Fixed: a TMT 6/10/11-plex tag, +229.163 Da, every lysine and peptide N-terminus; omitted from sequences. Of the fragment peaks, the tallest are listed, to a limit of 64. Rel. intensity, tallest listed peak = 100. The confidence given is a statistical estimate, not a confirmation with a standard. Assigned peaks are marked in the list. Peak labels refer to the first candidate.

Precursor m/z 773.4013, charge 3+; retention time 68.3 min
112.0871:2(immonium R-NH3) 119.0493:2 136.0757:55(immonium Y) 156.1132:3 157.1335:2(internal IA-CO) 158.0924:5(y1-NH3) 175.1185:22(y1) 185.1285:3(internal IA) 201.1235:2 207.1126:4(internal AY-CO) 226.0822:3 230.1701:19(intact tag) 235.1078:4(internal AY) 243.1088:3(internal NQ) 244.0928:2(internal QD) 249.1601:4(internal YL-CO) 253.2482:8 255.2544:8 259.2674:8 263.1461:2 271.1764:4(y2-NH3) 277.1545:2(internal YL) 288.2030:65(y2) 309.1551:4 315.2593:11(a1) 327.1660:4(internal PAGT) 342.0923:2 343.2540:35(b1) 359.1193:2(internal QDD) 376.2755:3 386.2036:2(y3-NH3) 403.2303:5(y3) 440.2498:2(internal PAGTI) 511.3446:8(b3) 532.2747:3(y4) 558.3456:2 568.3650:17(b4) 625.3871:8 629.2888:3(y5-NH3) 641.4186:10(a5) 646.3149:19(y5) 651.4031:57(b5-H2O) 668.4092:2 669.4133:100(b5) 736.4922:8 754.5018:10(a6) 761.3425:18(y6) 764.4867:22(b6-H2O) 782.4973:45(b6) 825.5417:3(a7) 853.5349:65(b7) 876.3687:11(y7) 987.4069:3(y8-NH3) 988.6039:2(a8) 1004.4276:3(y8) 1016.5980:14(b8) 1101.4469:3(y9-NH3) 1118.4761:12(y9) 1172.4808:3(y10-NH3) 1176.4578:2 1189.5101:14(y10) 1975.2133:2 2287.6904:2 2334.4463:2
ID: LPAGTIAYLANQDDNEDLR (75%); alternatively other (25%)

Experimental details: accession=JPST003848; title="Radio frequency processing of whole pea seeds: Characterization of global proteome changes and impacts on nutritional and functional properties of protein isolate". The biological material was derived from Lathyrus oleraceus subsp. oleraceus. The sample: material: seed protein isolate. The digestion used trypsin. The peptides were measured on Q Exactive.